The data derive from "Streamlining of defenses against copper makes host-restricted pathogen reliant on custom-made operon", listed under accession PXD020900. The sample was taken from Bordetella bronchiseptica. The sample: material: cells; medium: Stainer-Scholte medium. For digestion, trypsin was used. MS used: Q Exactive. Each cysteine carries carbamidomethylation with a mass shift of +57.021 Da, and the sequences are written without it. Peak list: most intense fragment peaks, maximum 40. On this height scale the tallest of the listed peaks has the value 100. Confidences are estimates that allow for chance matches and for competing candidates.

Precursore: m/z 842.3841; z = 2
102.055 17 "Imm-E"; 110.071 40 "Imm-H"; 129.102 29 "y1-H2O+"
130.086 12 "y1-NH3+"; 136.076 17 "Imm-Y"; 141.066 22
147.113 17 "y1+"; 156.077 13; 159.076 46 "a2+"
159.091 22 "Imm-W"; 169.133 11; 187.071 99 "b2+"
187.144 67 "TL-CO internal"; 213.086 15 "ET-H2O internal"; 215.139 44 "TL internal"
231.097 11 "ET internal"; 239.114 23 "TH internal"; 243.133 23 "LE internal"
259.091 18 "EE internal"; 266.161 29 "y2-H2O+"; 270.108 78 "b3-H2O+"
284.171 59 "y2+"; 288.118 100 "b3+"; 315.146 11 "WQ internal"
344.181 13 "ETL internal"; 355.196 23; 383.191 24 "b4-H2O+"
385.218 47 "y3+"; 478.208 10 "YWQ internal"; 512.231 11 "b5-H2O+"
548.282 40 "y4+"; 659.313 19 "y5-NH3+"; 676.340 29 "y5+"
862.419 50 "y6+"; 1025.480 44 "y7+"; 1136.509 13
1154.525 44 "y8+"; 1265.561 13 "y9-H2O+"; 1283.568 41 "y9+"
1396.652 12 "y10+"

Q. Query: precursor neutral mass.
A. 1682.754 Da, where the mass equals 2 times (m/z − 1.00728).

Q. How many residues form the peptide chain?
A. Peptide length = 13 residues.

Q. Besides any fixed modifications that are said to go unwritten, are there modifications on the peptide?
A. The answer is no.

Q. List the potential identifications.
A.
* GETLEEYWQYTHK 99%

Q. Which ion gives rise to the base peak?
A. The ion b3+ accounts for m/z 288.118: the first 3 residues (GET), charge 1+.

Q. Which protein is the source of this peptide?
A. Adenosylhomocysteinase (ahcY, Q7WQX5), residues 109 to 121.

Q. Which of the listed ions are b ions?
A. b2 and b3.

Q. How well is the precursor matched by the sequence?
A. The m/z calculates to 842.3861, so the error is -2.4 ppm.